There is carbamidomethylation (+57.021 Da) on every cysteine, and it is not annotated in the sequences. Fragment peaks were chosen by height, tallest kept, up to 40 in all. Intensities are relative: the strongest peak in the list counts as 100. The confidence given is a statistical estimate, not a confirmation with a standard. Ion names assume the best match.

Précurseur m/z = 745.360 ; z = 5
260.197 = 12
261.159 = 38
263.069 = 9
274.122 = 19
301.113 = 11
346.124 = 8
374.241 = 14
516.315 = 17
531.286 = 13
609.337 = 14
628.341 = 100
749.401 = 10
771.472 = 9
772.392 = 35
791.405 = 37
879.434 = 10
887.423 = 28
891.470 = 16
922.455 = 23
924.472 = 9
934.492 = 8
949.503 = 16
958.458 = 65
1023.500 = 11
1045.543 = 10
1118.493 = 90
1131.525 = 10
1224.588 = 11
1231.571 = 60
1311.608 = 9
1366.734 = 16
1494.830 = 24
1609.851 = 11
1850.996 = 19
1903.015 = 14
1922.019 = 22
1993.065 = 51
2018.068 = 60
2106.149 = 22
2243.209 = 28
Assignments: {"260.197": "y_2 +IK", "374.241": "y_3 +N", "516.315": "y_5 +AA", "1366.734": "y_12", "1494.830": "y_13 +K", "1609.851": "y_14 +D", "1850.996": "y_17 +GAI", "1922.019": "y_18 +A", "1993.065": "y_19 +A", "2106.149": "y_20 +I", "2243.209": "y_21 +H", "301.113": "b_3 +NAD", "346.124": "internal SEE"}
Peptide matches:
1. NADMSEEM[Oxidation]QEDAIHIAAGAIDKHDLEKDIAANIK	uncertain, 45%
2. NADM[Oxidation]SEEMQEDAIHIAAGAIDKHDLEKDIAANIK	uncertain, 40%
The peaks do not settle the modification site.
From protein: Dynein light chain (DLC, Q94758)

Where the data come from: The sample originates from Schistosoma mansoni. Enzymatic digestion was performed using trypsin.